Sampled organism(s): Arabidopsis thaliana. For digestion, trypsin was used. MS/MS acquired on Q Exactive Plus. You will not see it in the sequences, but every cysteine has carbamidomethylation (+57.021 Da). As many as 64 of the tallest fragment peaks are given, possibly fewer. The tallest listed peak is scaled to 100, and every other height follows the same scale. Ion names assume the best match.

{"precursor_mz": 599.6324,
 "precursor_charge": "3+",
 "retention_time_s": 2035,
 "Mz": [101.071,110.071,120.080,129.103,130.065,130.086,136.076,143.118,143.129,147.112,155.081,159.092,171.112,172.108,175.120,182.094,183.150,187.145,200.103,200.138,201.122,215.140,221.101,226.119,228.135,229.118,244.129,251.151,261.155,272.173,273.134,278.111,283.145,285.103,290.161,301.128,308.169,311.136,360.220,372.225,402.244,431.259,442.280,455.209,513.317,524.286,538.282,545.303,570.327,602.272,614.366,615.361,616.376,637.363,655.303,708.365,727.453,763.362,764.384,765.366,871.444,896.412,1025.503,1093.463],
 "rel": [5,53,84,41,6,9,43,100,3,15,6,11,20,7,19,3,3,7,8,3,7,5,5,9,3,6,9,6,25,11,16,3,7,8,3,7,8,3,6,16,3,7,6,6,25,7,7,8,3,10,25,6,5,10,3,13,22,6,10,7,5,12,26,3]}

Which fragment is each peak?
143.118 a2
120.080 immonium F
110.071 immonium H
136.076 immonium Y
129.103 y1-H2O
1025.503 y9
261.155 y2
171.112 b2
147.112 y1
708.365 y6
244.129 y2-NH3
130.086 y1-NH3
545.303 y5
308.169 internal-GIH
431.259 y4
455.209 internal-GIHM[+15.9949]
360.220 y3
251.151 internal-IH
155.081 internal-PG
278.111 internal-YN
655.303 y11(2+)

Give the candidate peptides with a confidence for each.
GLFGIHM[+15.9949]PGYYNAVNK - 99%

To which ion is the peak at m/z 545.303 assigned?
It is y5 at m/z 545.303: the last 5 residues (NAVNK), charge 1+.

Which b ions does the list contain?
b2.